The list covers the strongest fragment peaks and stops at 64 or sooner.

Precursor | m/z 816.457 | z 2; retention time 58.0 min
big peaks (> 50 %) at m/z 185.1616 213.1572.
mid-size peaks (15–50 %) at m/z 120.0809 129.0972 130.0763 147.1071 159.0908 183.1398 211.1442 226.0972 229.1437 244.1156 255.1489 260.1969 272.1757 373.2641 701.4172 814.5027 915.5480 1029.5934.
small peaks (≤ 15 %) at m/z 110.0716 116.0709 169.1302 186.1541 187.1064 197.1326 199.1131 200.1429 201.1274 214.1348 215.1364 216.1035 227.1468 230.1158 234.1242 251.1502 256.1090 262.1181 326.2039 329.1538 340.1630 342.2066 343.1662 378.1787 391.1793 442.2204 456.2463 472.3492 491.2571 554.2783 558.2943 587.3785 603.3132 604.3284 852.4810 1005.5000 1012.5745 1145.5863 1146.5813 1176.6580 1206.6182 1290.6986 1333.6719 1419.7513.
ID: LVENFNTINDVLLK [0.99]
Elemental formula: C74H122N18O23 | Calculated monoisotopic mass: 1630.8930 Da | Matched intensity: 38% | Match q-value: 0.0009 | Protein: Large ribosomal subunit protein uL1 (rplA, Q830Q6) | Precursor neutral mass: 1630.899 Da
Annotated peaks: {"a2": 185.1616, "b2": 213.1572, "y6": 701.4172, "y9": 1029.5934, "imm F": 120.0809, "y8": 915.5480, "y2": 260.1969, "y7": 814.5027, "y4": 472.3492, "y10": 1176.6580, "y12": 1419.7513, "b3": 342.2066, "y9-17": 1012.5745, "y11": 1290.6986, "b5": 603.3132, "y5": 587.3785, "b4": 456.2463}

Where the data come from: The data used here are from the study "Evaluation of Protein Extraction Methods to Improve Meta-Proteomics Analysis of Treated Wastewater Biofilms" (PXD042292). Enzyme: trypsin. The instrument was Q Exactive HF.